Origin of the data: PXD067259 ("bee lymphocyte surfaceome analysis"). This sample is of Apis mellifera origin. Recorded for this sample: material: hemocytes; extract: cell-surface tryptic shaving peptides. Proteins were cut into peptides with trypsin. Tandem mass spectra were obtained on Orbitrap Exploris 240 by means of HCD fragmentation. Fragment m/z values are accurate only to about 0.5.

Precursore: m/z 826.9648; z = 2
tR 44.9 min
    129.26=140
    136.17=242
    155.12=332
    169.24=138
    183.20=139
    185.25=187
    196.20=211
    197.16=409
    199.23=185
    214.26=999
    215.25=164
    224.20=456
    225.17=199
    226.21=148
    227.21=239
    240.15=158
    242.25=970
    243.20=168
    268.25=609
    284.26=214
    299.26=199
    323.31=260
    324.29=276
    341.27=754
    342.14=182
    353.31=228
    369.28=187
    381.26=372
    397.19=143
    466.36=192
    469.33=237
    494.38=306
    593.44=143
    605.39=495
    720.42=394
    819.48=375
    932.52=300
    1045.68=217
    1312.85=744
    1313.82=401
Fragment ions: 129.26 = y1-18 | 214.26 = a2 | 224.20 = b2-18 | 242.25 = b2 | 323.31 = b3-18 | 324.29 = b3-17 | 341.27 = b3 | 605.39 = y6 | 720.42 = y7 | 819.48 = y8 | 932.52 = y9 | 1045.68 = y10 | 1312.85 = y13 | 1313.82 = y13 isotope
Top hit: QLVPGLLLVDGGQESK (0.90)
PTMs: none | Precursor mass error: +0.3 ppm | Backbone bonds with an ion: 7 of 15 | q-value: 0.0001 | Protein: Double-stranded RNA-binding protein Staufen homolog 2 isoform X1 (LOC551666, A0A7M7GS10) | Protein positions: 636-651 | Organism: Apis mellifera | Precursor neutral mass: 1651.915 Da | Stretches of unproven order: Q1-L2, P4-L6, G11-K16